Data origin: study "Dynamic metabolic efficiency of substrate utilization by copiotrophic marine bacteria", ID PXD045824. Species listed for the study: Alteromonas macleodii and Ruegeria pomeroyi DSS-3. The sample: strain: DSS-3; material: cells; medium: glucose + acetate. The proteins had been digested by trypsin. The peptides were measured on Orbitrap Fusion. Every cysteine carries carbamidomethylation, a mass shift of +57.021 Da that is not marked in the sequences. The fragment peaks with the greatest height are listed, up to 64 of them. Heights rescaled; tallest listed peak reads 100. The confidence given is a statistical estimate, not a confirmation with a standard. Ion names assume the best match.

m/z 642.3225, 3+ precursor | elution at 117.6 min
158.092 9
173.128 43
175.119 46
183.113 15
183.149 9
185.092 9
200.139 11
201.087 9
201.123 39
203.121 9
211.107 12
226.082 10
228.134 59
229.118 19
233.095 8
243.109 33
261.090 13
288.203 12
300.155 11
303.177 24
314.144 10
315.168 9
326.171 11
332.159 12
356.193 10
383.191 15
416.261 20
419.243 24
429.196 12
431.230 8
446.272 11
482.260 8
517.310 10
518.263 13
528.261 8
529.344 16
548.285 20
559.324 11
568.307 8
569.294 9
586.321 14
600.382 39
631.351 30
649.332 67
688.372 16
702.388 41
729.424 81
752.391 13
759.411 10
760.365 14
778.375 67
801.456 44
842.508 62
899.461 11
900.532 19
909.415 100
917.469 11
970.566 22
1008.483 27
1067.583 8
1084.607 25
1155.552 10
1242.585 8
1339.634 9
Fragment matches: 175.119 (y1 +R), 288.203 (y2 +L), 419.243 (y3 +M), 548.285 (y4 +E), 649.332 (y5 +T), 778.375 (y6 +E), 909.415 (y7 +M), 1008.483 (y8 +V), 1155.552 (y9 +F), 1242.585 (y10 +S), 1339.634 (y11 +P), 228.134 (b2 +LN), 586.321 (b6), 917.469 (b9 +PSF), 158.092 (y1-17), 760.365 (y6-18), 211.107 (b2-17), 568.307 (b6-18), 569.294 (b6-17), 752.391 (b8-18), 899.461 (b9-18), 200.139 (a2), 185.092 (int PS), 233.095 (int ME-28), 261.090 (int ME), 332.159 (int PSF), 431.230 (int PSFV)
Top hit: LNISGTPSFVMETEMLR
Match confidence: 99%
Theoretical neutral mass: 1923.9434 Da
From protein: 27 kDa outer membrane protein, putative (SPO2591, Q5LQA2)
Order not fixed by the main ion series: L1-N2, I3-T6
Another precursor seems to contribute: SLNQLEALLGAR, charge 2, m/z 642.87; its peaks: 201.123 (b2), 303.177 (y3), 315.168 (b3), 416.261 (y4), 529.344 (y5), 600.382 (y6), 729.424 (y7), 842.508 (y8), 970.566 (y9), 1084.607 (y10)